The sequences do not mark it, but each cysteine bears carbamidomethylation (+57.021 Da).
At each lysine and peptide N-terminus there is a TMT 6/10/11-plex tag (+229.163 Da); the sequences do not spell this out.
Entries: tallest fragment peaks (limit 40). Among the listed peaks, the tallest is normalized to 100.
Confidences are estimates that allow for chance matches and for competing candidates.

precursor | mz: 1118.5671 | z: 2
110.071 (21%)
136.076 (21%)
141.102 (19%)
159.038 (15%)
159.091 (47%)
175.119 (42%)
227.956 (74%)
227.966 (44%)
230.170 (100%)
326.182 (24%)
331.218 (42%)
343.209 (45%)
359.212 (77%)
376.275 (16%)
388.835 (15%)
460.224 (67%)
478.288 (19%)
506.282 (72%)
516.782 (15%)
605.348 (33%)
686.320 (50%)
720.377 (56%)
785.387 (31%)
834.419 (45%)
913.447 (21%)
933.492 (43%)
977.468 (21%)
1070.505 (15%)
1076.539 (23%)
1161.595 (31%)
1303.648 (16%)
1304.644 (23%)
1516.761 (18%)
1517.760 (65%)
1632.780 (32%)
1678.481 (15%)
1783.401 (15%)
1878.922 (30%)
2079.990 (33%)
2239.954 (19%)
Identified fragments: immonium W (159.09); y(1) (175.12); whole tag (230.17); y(3)-NH3 (326.18); a(1) (331.22); y(3) (343.21); b(1) (359.21); a(2) (478.29); b(2) (506.28); b(3) (605.35); b(4) (720.38); b(5) (834.42); b(6) (933.49); b(8) (1161.60); y(11) (1303.65); y(11) isotope (1304.64); y(13) (1516.76)
Suggested sequence: EFVDNVVEVSCSWIPAR, 99%
Mods: only the fixed ones; Molecular formula: C97[13C]4H155N24[15N]O30S; Monoisotopic mass: 2235.1197 Da; Precursor error: -0.0 ppm; Cleavages seen: 9 of 16; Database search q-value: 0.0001; Observed mass: 2235.120 Da; Order not fixed by the main ion series: V7-E8, V9-I14, P15-A16

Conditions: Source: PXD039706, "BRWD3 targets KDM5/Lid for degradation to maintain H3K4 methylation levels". The sample is from Drosophila melanogaster. Conditions of this sample: material: embryos; time: 18-24 h after egg laying; extract: anti-HA immunoprecipitation; mixed conditions: BRWD3-HA IP and Oregon-R control IP, 3 replicates each. For digestion, trypsin was used. Measured on Orbitrap Fusion (HCD).